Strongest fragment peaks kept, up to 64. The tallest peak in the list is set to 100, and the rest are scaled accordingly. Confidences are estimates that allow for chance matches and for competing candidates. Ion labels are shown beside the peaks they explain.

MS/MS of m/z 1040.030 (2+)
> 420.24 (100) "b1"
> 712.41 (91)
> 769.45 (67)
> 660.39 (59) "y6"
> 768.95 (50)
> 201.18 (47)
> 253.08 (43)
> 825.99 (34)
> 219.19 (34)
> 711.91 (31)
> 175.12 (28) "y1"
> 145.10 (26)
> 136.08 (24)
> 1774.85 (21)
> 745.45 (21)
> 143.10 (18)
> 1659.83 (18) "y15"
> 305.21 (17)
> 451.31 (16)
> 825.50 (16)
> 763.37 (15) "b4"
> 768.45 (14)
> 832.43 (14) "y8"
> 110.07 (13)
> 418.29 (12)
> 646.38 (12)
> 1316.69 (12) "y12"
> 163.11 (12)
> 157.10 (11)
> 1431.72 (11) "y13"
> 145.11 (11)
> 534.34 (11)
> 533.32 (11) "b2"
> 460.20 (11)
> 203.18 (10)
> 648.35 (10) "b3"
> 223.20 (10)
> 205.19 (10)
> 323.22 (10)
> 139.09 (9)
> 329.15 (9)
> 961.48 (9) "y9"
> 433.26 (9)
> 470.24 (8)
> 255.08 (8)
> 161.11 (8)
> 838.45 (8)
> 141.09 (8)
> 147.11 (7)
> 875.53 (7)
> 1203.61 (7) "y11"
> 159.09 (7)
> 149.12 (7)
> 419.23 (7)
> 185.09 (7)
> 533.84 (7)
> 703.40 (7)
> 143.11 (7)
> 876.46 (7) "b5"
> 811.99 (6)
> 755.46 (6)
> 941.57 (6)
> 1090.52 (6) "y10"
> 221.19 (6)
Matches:
  [+304.2054]-N[+0.9840]IDDIIEEGDGIMIAR (99%)
Molecular formula: C81[13C]7H147N22[15N]O32S
Explained intensity: 26%
Backbone bonds with an ion: 10 of 15
Observed mass: 2078.045 Da
Residues whose order the peaks leave open: G9-D10, G11-A15

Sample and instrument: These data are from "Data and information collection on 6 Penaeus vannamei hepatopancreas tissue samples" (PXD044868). The sample was prepared from Penaeus vannamei. Conditions of this sample: material: hepatopancreas; treatment: white spot syndrome virus infection; time: 12 h post infection. The protease used was trypsin. The experiment used Q Exactive HF as its mass spectrometer.